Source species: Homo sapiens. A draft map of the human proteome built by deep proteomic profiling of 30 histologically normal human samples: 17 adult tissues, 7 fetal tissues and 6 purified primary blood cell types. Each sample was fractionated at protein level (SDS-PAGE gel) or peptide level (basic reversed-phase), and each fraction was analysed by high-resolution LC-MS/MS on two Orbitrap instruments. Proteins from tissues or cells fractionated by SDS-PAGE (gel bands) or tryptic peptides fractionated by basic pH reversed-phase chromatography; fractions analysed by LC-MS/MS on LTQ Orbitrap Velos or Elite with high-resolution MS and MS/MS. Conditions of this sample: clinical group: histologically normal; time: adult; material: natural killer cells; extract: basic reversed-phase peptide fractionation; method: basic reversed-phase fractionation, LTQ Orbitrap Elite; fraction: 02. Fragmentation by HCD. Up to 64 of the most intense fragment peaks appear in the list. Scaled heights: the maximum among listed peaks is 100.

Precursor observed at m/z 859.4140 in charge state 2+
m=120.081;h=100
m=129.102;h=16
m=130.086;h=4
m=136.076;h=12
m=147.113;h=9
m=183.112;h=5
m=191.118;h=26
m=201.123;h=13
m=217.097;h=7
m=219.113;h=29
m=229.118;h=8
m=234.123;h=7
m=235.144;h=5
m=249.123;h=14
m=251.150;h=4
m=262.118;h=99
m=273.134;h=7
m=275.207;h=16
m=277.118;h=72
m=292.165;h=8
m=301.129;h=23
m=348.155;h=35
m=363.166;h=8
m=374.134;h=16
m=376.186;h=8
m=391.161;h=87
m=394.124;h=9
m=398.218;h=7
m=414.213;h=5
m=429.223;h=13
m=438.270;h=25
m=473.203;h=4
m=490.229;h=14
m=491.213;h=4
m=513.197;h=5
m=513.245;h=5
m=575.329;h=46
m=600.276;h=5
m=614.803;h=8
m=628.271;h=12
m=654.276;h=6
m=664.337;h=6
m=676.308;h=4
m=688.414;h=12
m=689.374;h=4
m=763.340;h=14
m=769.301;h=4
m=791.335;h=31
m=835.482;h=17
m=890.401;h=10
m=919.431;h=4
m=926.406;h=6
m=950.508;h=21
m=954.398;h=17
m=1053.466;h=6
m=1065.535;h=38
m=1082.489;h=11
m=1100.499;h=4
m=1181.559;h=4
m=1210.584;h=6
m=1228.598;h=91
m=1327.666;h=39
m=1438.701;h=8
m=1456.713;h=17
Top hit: [+43.0058]-AFEVYDDFLHYKK (confidence 99%)
Molecular formula: C82H112N18O23 | Theoretical neutral mass: 1716.8148 Da | Backbone bonds with an ion: 11 of 12 | Protein match: Dipeptidyl peptidase 1 (CTSC, P53634) | Protein positions: 373-385 | Organism: Homo sapiens
Fragment matches:
m=120.081;h=100 [imm F]
m=129.102;h=16 [y1-H2O]
m=130.086;h=4 [y1-NH3]
m=136.076;h=12 [imm Y]
m=147.113;h=9 [y1]
m=183.112;h=5 [none]
m=191.118;h=26 [none]
m=201.123;h=13 [int EV-CO]
m=217.097;h=7 [none]
m=219.113;h=29 [none]
m=229.118;h=8 [int EV]
m=234.123;h=7 [a2]
m=235.144;h=5 [none]
m=249.123;h=14 [int FE-CO]
m=251.150;h=4 [int LH]
m=262.118;h=99 [b2]
m=273.134;h=7 [int HY-CO]
m=275.207;h=16 [y2]
m=277.118;h=72 [int FE]
m=292.165;h=8 [int YK]
m=301.129;h=23 [int HY]
m=348.155;h=35 [none]
m=363.166;h=8 [a3]
m=374.134;h=16 [none]
m=376.186;h=8 [int FEV]
m=391.161;h=87 [b3]
m=394.124;h=9 [int YDD]
m=398.218;h=7 [int FLH]
m=414.213;h=5 [int LHY]
m=429.223;h=13 [int HYK]
m=438.270;h=25 [y3]
m=473.203;h=4 [none]
m=490.229;h=14 [b4]
m=491.213;h=4 [int DDFL]
m=513.197;h=5 [none]
m=513.245;h=5 [int DFLH]
m=575.329;h=46 [y4]
m=600.276;h=5 [none]
m=614.803;h=8 [y9(2+)]
m=628.271;h=12 [none]
m=654.276;h=6 [none]
m=664.337;h=6 [y10(2+)]
m=676.308;h=4 [none]
m=688.414;h=12 [y5]
m=689.374;h=4 [none]
m=763.340;h=14 [none]
m=769.301;h=4 [none]
m=791.335;h=31 [none]
m=835.482;h=17 [y6]
m=890.401;h=10 [none]
m=919.431;h=4 [none]
m=926.406;h=6 [none]
m=950.508;h=21 [y7]
m=954.398;h=17 [none]
m=1053.466;h=6 [none]
m=1065.535;h=38 [y8]
m=1082.489;h=11 [none]
m=1100.499;h=4 [none]
m=1181.559;h=4 [none]
m=1210.584;h=6 [y9-H2O]
m=1228.598;h=91 [y9]
m=1327.666;h=39 [y10]
m=1438.701;h=8 [y11-H2O]
m=1456.713;h=17 [y11]